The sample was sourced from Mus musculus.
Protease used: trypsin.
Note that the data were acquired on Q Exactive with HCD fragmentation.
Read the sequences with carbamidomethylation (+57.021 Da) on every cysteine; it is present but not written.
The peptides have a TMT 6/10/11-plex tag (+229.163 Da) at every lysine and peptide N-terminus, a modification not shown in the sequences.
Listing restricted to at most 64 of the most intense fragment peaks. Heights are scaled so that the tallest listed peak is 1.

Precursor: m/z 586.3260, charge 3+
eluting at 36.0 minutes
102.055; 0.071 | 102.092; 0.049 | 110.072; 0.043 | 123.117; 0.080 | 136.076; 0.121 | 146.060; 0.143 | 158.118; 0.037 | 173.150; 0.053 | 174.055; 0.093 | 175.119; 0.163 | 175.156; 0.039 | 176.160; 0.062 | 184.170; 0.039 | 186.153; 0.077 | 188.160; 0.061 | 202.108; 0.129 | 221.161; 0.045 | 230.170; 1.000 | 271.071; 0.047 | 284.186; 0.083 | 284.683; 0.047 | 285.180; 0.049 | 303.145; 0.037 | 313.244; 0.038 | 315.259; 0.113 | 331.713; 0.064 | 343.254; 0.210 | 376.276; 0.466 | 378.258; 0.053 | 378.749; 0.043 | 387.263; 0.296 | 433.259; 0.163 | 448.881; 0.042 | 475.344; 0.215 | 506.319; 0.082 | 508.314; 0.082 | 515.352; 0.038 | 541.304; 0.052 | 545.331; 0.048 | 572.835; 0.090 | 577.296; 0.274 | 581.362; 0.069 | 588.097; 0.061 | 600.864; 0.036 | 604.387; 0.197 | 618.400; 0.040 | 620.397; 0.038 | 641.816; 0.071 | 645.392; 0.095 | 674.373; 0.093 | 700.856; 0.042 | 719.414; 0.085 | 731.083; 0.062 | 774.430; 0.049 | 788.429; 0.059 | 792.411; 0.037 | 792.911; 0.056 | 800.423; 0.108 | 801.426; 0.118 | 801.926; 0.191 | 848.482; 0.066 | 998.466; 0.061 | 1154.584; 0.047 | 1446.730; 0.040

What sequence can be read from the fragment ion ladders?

Neutral mass 1755.956 Da (precursor m/z 586.3260, 3+).

For the y series, read from the C-terminus and start from water plus a proton (19.018):
y1 376.276: +357.258 = K(+229.16)
y2 475.344: +99.068 = V
y3 604.387: +129.043 = E
y4 719.414: +115.027 = D
Between the last y ion and the whole peptide (MH+): 1037.55 = an open gap

Reading from the N-terminal end, the b series starts at a proton (1.007):
b1 343.254: +342.247 = L/I with the terminal +229.16
b2 506.319: +163.065 = Y
b? 848.482: +342.163 = a gap, perhaps R + W

Across the two ladders, b 848.482 to the complement of y 719.414: 190.07 = W(+3.99)

That gives LY<342.163>W(kyn)DEVK; these steps do not settle the rest. Leu and Ile weigh the same, so both are written L.

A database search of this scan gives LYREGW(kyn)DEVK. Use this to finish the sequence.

- REG: calculated 342.165, observed 342.163
The peptide's calculated mass is 1755.956 Da.

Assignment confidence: 90%
Peaks accounted for: 102.06: imm(E), 136.08: imm(Y), 230.17: tag ion, 315.26: a1, 331.71: b3^2, 343.25: b1, 376.28: y1, 475.34: y2, 506.32: b2, 577.30: b7^2, 604.39: y3, 641.82: b8^2, 645.39: b3-NH3, 719.41: y4, 774.43: b4-NH3, 848.48: b5